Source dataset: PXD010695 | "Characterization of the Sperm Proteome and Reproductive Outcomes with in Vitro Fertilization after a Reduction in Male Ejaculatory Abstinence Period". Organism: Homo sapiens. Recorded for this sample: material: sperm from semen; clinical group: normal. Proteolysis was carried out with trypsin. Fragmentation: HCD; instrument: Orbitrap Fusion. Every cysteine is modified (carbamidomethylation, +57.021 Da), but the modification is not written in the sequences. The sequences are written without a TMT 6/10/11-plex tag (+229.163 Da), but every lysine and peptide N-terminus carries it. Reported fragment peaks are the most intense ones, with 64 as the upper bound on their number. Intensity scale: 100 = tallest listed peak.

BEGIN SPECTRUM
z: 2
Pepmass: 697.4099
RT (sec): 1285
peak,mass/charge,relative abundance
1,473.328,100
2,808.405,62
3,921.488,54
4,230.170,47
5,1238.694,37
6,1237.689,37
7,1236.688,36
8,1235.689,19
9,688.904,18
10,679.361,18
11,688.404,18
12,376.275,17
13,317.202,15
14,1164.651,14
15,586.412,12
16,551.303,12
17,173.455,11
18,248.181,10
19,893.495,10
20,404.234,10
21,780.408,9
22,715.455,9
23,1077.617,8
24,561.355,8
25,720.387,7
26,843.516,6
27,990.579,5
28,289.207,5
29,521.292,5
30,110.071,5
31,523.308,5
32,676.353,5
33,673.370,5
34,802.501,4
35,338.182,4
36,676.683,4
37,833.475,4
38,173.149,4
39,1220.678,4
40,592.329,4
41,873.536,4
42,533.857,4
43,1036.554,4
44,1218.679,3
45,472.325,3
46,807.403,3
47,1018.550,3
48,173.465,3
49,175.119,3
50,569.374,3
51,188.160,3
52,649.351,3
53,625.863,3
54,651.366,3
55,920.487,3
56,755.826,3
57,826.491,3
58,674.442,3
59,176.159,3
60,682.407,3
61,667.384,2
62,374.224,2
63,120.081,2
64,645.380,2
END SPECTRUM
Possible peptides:
1. SSFQEIPK: confident
Modifications: only the fixed ones
Monoisotopic mass: 1392.8019 Da
Backbone bonds with an ion: 7 of 7
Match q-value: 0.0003
Organism: Homo sapiens
Neutral mass: 1392.805 Da
Explained peaks:
y2: 473.328
b5: 808.405
b6: 921.488
cleaved tag: 230.170
precursor-H2O++ M+1: 688.904
b4: 679.361
precursor-H2O++: 688.404
y1: 376.275
b1: 317.202
y3: 586.412
b3: 551.303
a6: 893.495
b2: 404.234
a5: 780.408
y4: 715.455
y7: 1077.617
y5: 843.516
y6: 990.579
a1: 289.207
a3: 523.308
b7: 1018.550
a4: 651.366
y5-NH3: 826.491
imm F: 120.081